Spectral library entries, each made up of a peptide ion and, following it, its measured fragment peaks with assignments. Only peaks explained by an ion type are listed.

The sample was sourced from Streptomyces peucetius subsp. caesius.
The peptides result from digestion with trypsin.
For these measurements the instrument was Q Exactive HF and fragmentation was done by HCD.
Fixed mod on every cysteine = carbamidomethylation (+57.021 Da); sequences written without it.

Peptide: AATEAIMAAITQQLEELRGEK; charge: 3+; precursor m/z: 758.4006
157.134:473 <int AI-CO>
173.093:337 <int AT>
185.129:370 <int AI>
187.072:168 <int GE>
201.087:274 <int EA>
203.084:170 <int MA>
203.103:332 <int TE-CO>
213.088:367 <int TE-H2O>
215.141:162 <int IT>
226.118:564 <b3-H2O>
230.114:230 <int TQ>
231.097:588 <int TE>
244.129:317 <b3>
256.166:156 <int AAI>
274.121:544 <int MAA>
284.124:396 <int ATE-H2O>
302.134:697 <int ATE>
316.170:295 <int AIM>
333.174:197 <y3>
355.162:489 <b4-H2O>
373.172:382 <b4>
387.206:467 <int AIMA>
426.198:587 <b5-H2O>
444.208:298 <b5>
489.277:311 <y4>
539.278:199 <b6-H2O>
602.365:246 <y5>
665.853:361 <y11²⁺>
722.397:215 <y12²⁺>
731.405:325 <y6>
793.428:417 <y14²⁺>
858.953:690 <y15²⁺>
915.490:453 <y16²⁺>
951.006:306 <y17²⁺>
973.530:576 <y8>
1084.560:202 <y9-NH3>
1101.582:635 <y9>
1212.617:201 <y10-NH3>
1229.645:399 <y10>
1313.688:151 <y11-NH3>
1330.700:1000 <y11>
1443.769:307 <y12>
1514.814:305 <y13>
1585.836:164 <y14>
Match confidence: high, 99%